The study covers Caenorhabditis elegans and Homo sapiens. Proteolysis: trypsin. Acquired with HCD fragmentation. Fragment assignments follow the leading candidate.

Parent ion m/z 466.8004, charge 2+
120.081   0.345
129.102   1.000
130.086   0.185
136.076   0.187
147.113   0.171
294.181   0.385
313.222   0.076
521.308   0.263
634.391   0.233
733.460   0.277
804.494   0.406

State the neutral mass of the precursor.
The expression (m/z − 1.00728) × 2 evaluates to 931.586 Da.

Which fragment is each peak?
y1+ +K: 147.113
y2+ +F: 294.181
y5+ +GGI: 521.308
y6+ +I: 634.391
y7+ +V: 733.460
y8+ +A: 804.494
y1-H2O+: 129.102
y1-NH3+: 130.086
F immonium: 120.081

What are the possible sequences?
KAVIGGIFK (confident, 99%)

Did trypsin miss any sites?
Yes, 1: after K1.

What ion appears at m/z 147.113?
The signal at m/z 147.113 is annotated y1+: the last residue (K), charge 1+.

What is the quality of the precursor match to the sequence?
With a calculated m/z of 466.8000, the error comes to +0.8 ppm.